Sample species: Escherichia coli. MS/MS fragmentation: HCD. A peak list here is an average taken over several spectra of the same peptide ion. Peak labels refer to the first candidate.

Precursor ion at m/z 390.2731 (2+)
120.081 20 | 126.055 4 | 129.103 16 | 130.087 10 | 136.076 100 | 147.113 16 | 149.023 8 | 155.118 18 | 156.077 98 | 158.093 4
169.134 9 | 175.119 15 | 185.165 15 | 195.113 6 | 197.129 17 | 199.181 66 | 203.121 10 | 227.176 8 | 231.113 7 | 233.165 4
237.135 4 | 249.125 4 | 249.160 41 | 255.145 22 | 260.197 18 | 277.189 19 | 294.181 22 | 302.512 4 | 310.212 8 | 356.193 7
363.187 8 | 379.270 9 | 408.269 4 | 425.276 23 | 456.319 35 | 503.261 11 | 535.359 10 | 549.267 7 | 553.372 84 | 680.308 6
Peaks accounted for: {"y1": 147.113, "y2": 260.197, "y4": 456.319, "y5": 553.372, "y5++": 277.189, "b2": 227.176, "y1-H2O": 129.103, "y1-NH3": 130.087, "a2": 199.181, "internal PPV": 294.181, "internal PVL": 310.212}
Proposed peptide: LLPPVLK
Probability: 98%
Share of listed intensity explained: 38% | Backbone bonds with an ion: 4 of 6 | Protein's organism: Escherichia coli | Residues the ladder does not order: P4-V5